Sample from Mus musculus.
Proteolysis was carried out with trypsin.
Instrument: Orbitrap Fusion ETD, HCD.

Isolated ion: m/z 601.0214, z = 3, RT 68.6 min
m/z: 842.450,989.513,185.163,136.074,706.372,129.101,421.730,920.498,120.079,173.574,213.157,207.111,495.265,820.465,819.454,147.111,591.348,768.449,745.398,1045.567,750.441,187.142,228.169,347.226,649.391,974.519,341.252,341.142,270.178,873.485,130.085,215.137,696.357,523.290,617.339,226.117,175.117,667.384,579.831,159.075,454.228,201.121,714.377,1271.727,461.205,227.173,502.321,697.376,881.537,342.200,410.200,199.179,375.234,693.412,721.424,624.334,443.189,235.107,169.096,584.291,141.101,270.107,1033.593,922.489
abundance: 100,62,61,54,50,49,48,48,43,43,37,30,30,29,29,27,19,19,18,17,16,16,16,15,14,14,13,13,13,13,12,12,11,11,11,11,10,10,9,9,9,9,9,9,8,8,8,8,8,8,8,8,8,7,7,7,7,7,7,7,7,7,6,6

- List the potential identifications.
  VKIPAGTTLTLDMLTVK (confidence 0.99)

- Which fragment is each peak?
  706.37 [y6] | 129.10 [y1-H2O] | 920.50 [y8] | 819.45 [y7] | 147.11 [y1] | 591.35 [y5] | 768.45 [b8] | 750.44 [b8-H2O] | 228.17 [b2] | 347.23 [y3] | 649.39 [b7-H2O] | 341.25 [b3] | 130.09 [y1-NH3] | 226.12 [int PAG] | 461.21 [int TLDM] | 881.54 [b9] | 1033.59 [y9]